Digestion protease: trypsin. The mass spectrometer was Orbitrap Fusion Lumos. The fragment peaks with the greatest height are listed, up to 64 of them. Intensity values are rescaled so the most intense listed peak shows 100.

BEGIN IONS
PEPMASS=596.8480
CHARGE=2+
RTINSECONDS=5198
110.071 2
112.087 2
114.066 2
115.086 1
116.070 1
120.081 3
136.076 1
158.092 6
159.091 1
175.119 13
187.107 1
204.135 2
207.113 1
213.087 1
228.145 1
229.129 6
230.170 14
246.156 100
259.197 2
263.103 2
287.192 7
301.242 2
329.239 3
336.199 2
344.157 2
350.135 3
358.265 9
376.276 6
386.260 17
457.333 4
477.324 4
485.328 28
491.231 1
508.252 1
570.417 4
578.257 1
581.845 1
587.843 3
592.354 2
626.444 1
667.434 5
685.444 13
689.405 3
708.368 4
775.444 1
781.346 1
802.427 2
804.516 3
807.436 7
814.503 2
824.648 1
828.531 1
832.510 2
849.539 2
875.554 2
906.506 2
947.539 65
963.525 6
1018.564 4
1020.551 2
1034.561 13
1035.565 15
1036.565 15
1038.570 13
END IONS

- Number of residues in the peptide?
  The peptide is 9 residues long.

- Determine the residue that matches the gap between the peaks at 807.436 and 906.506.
  The step is 99.070; valine (V) has residue mass 99.068 and matches it.

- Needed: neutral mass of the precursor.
  1191.681 Da. Working: subtract the proton mass 1.00728 from the m/z, then multiply by 2.

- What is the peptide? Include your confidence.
  [+229.1629]-GVVISFDAR
Match confidence: 99%

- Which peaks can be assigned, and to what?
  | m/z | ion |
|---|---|
| 112.087 | imm R-NH3 |
| 120.081 | imm F |
| 158.092 | y1-NH3 |
| 175.119 | y1 |
| 228.145 | y2-H2O |
| 229.129 | y2-NH3 |
| 230.170 | whole tag |
| 246.156 | y2 |
| 259.197 | a1 |
| 263.103 | internal FD |
| 287.192 | b1 |
| 344.157 | y3-NH3 |
| 350.135 | internal SFD |
| 358.265 | a2 |
| 386.260 | b2 |
| 457.333 | a3 |
| 485.328 | b3 |
| 508.252 | y4 |
| 578.257 | y5-NH3 |
| 587.843 | precursor-H2O++ |
| 667.434 | b5-H2O |
| 685.444 | b5 |
| 708.368 | y6 |
| 804.516 | a6 |
| 807.436 | y7 |
| 814.503 | b6-H2O |
| 832.510 | b6 |
| 906.506 | y8 |
| 947.539 | b7 |

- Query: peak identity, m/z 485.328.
  The peak at m/z 485.328 is assigned to b3, which represents the first 3 residues (GVV), charge 1+.